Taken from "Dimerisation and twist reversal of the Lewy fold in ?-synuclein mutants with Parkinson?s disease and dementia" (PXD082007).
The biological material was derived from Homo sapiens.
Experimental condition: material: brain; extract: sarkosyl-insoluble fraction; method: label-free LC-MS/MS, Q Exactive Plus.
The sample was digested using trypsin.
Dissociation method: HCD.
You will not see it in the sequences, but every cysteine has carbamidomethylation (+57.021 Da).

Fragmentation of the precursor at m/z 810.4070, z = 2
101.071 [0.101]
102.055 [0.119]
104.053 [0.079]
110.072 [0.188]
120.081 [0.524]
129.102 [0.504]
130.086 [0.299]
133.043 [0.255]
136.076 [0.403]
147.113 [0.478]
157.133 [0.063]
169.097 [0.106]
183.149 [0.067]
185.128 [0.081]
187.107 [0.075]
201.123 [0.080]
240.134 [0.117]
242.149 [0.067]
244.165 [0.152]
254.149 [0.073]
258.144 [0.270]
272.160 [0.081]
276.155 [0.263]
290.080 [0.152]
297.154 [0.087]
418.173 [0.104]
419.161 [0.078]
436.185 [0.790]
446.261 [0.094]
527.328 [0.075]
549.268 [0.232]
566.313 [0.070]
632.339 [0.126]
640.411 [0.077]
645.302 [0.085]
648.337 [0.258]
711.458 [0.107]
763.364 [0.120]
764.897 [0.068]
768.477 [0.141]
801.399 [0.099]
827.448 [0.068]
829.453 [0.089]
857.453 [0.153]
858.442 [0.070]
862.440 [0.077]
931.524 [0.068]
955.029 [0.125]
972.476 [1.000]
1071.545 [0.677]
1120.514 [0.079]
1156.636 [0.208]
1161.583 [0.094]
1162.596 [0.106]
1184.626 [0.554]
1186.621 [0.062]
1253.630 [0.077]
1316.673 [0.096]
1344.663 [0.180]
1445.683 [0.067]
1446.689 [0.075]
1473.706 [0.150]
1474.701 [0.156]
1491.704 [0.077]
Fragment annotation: 147.113 y1, 276.155 y2, 436.185 y3, 549.268 y4, 648.337 y5, 763.364 y6, 862.440 y7, 566.313 y9^2, 645.302 b5, 857.453 b7, 972.476 b8, 1071.545 b9, 1184.626 b10, 1344.663 b11, 1473.706 b12, 129.102 y1-H2O, 130.086 y1-NH3, 258.144 y2-H2O, 418.173 y3-H2O, 419.161 y3-NH3, 829.453 a7, 1156.636 a10, 1316.673 a11, 801.399 precursor-H2O^2, 290.080 CE internal, 101.071 Imm-Q, 102.055 Imm-E, 120.081 Imm-F, 133.043 Imm-C(cam), 1474.701 b12 iso1
Leading candidate: (-17.03)-QTFERLVDVICEK [99%]
PTMs: cyclisation to pyroglutamate on the N-terminus
Calculated monoisotopic mass: 1618.8025 Da
Precursor mass error: -1.9 ppm
Explained intensity: 71%
From protein: Ras-related protein Rab-3A (RAB3A, P20336)
Location: 174-186
Order taken from the database: Q1-E4